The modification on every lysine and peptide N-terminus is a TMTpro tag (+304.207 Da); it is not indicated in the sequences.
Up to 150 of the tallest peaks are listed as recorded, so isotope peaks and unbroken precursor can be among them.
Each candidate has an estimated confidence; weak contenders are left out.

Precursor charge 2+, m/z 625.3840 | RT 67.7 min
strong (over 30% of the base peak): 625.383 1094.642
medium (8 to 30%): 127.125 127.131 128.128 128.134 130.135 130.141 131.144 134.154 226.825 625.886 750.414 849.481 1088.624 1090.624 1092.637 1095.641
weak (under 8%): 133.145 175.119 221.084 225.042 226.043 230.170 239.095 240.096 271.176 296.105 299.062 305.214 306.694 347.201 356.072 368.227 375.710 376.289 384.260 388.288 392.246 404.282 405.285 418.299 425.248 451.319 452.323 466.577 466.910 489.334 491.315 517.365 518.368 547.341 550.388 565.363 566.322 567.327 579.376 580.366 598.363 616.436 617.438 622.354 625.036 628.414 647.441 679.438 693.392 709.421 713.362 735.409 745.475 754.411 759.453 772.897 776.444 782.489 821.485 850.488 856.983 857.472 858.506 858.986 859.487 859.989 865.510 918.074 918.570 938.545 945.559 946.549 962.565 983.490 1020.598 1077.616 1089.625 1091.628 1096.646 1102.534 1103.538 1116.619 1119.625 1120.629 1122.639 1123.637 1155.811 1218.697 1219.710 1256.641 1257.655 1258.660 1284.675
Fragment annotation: 175.119 y1+ | 628.414 y6+ | 759.453 y7+ | 392.246 b1+ | 491.315 b2+ | 622.354 b3+ | 693.392 b4+ | 750.414 b5+ | 849.481 b6+ | 962.565 b7+ | 271.176 y2-NH3+ | 384.260 y3-NH3+ | 821.485 a6+ | 625.383 p++ | 305.214 whole tag | 127.125 reporter ion | 127.131 reporter ion | 128.128 reporter ion | 128.134 reporter ion | 130.135 reporter ion | 130.141 reporter ion | 131.144 reporter ion | 133.145 reporter ion | 134.154 reporter ion | 625.886 p++ M+1 | 850.488 b6+ M+1
Sequence: SVMAGVIIR
Estimated probability: 99%
Theoretical neutral mass: 1248.7549 Da | Explained intensity: 53% | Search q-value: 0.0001 | Neutral mass: 1248.753 Da | Residues the ladder does not order: none

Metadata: The enzyme used for digestion was trypsin. The peptides were measured on Orbitrap Fusion Lumos.